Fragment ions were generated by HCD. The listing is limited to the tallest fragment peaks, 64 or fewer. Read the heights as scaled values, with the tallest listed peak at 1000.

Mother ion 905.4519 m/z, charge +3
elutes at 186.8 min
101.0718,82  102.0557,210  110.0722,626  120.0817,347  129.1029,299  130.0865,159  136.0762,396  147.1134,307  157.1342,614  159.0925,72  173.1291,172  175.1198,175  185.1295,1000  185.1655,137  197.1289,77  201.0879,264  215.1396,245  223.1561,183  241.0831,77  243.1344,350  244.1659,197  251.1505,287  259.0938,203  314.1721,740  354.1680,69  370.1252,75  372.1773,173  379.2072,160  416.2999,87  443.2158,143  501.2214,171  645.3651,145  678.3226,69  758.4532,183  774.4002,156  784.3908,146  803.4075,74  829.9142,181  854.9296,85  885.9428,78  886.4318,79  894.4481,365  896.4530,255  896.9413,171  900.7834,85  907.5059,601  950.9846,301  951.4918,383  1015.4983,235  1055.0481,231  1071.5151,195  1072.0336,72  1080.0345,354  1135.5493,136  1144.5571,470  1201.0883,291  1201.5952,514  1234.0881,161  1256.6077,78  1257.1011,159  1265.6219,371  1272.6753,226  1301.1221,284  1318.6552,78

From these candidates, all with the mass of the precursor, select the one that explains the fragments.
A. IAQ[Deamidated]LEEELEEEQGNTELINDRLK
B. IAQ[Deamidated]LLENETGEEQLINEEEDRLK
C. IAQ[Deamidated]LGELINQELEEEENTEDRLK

(A)

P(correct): 0.99
Fragment annotation: y1 at 147.1134; y3 at 416.2999; y5 at 645.3651; y6 at 758.4532; y11 at 1272.6753; y14(2+) at 829.9142; y15(2+) at 894.4481; y16(2+) at 950.9846; y17(2+) at 1015.4983; y18(2+) at 1080.0345; y19(2+) at 1144.5571; y20(2+) at 1201.0883; y21(2+) at 1265.6219; y22(2+) at 1301.1221; b2 at 185.1295; b3 at 314.1721; y1-H2O at 129.1029; y1-NH3 at 130.0865; y15-NH3(2+) at 885.9428; y18-NH3(2+) at 1071.5151; y19-H2O(2+) at 1135.5493; y21-H2O(2+) at 1256.6077; y21-NH3(2+) at 1257.1011; a2 at 157.1342; internal AQ[Deamidated] at 201.0879; internal Q[Deamidated]L-CO at 215.1396; internal EE-H2O at 241.0831; internal Q[Deamidated]L at 243.1344; internal EE at 259.0938; internal Q[Deamidated]LE-H2O at 354.1680; internal Q[Deamidated]LE at 372.1773; internal AQ[Deamidated]LE at 443.2158; internal Q[Deamidated]LEE at 501.2214; imm Q at 101.0718; imm E at 102.0557; y16(2+) M+1 at 951.4918; y20(2+) M+1 at 1201.5952